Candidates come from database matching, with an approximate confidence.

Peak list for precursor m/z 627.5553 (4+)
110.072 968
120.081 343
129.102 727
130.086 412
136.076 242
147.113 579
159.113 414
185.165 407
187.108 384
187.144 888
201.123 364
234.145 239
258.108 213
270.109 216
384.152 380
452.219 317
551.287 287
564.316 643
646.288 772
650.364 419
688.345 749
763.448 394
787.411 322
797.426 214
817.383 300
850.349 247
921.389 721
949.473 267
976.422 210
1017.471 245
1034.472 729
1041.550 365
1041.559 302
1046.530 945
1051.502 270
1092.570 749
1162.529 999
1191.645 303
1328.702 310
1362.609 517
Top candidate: SVEMHHEALQEAVPGDNVGFNVK
Probability correct: 99%
Calculated mass: 2506.1911 Da | Error: +0.4 ppm | Explained intensity: 57% | Cleavages seen: 11 of 22 | Order taken from the database: S1-V2, E3-E7, G15-V18, G19-V22
Peaks accounted for:
- 147.11: y1
- 564.32: y5
- 949.47: y9
- 1046.53: y10
- 187.11: b2
- 850.35: b7
- 921.39: b8
- 1034.47: b9
- 1162.53: b10
- 646.29: b11++
- 1362.61: b12
- 129.10: y1-H2O
- 130.09: y1-NH3
- 159.11: a2
- 258.11: internal QE
- 270.11: internal PGD
- 384.15: internal PGDN
- 110.07: immonium H
- 120.08: immonium F

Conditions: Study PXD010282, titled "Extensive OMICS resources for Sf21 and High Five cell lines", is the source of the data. Species in the dataset: Spodoptera frugiperda and Trichoplusia ni. Cleavage enzyme: trypsin. These are deconvoluted peaks, so an ion of higher charge, the precursor included, can appear at its 1+ m/z.